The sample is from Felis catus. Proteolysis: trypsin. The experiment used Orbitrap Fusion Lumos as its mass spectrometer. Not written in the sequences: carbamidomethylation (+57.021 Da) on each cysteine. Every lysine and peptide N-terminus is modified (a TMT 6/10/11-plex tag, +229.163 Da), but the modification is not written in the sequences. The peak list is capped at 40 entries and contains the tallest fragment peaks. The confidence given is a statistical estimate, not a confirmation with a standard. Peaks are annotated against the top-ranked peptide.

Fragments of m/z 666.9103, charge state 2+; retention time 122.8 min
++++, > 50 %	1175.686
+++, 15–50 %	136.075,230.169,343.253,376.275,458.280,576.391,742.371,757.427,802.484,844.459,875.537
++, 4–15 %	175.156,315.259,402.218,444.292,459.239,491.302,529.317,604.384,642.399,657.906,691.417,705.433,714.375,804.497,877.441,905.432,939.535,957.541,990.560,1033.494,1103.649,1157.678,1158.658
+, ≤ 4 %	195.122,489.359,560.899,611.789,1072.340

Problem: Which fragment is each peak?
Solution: 230.169 intact tag | 458.280 b2 | 757.427 b5 | 376.275 y1 | 576.391 y3 | 875.537 y6 | 343.253 b1 | 844.459 b6 | 990.560 y7 | 529.317 b3 | 691.417 y4 | 957.541 b7 | 315.259 a1 | 642.399 b4 | 804.497 y5 | 657.906 p-H2O++ | 939.535 b7-H2O | 489.359 y2

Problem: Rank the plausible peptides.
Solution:
1) LDALDSIK (prob. 0.99)

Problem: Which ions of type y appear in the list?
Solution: y1, y2, y3, y4, y5, y6 and y7.